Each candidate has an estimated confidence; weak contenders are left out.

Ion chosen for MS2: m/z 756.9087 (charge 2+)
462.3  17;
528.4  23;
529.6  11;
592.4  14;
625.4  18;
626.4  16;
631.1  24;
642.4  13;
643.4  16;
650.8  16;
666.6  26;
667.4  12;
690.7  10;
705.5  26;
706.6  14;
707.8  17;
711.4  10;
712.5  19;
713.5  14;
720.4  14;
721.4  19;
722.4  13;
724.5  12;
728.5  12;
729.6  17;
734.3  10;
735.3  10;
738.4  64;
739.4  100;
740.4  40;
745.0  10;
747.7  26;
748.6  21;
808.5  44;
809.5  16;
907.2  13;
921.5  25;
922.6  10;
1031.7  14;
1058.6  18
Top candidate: VLIEHIGNLDRAY, probability 0.99
PTMs: none
Formula: C68H109N19O20
Calculated monoisotopic mass: 1511.8096 Da
Precursor mass error: -4.5 ppm
Explained intensity: 20%
Bonds covered: 3 of 12
Observed mass: 1511.803 Da
Peptide ends: one end was not made by the enzyme
Peak labels:
808.5  y7
705.5  b6
921.5  y8
1058.6  y9
809.5  y7 iso1
706.6  b6 iso1
592.4  b5
922.6  y8 iso1

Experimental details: Taxonomy: Homo sapiens. The sample: strain: MCF-10A; material: cells, GFP-CELF1 immunoprecipitate gel band; genotype: overexpression of GFP-tagged wild-type CELF1; extract: chymotrypsin digest. Protease for the digest: chymotrypsin. Acquisition: CID on Orbitrap Fusion Lumos. The fragment scans are low resolution (about ±0.5 m/z).